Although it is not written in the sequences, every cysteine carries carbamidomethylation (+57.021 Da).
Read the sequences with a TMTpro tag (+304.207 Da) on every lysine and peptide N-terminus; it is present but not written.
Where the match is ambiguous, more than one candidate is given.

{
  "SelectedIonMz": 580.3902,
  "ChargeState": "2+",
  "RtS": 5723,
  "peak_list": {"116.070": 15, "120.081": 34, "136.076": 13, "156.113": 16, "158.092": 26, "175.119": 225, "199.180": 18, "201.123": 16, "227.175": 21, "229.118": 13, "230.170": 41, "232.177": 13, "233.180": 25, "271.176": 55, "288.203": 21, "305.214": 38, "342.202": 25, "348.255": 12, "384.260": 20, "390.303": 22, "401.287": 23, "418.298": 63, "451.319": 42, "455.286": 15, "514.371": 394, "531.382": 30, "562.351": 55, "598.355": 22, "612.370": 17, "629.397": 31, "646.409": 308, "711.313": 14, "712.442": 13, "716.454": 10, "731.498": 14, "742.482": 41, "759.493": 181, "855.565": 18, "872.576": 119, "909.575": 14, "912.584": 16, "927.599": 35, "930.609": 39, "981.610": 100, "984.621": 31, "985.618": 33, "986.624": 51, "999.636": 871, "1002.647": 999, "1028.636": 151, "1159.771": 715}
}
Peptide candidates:
1. LLDILLR (prob. 55%)
2. LIDILLR (prob. 40%)
Peak assignments for the leading candidate: p = 1159.771, y4 = 514.371, b3 = 646.409, y1 = 175.119, b4 = 759.493, b5 = 872.576, b1 = 418.298, y2-NH3 = 271.176, y6 = 742.482, cleaved tag = 305.214, y5 = 629.397, b2 = 531.382, y1-NH3 = 158.092, internal LDI = 342.202, y3 = 401.287, a1 = 390.303, y2 = 288.203, y3-NH3 = 384.260, y5-NH3 = 612.370, internal LDIL = 455.286, a4 = 731.498

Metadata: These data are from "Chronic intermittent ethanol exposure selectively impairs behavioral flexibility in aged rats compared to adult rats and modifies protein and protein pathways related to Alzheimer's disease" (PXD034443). The sample was sourced from Rattus norvegicus. Sample details: material: hippocampus; time: aged (70 weeks old at start); tmt mix: ethanol gavage and water gavage rats; fraction: 23. The proteins were cleaved with trypsin. Measured on Q Exactive HF.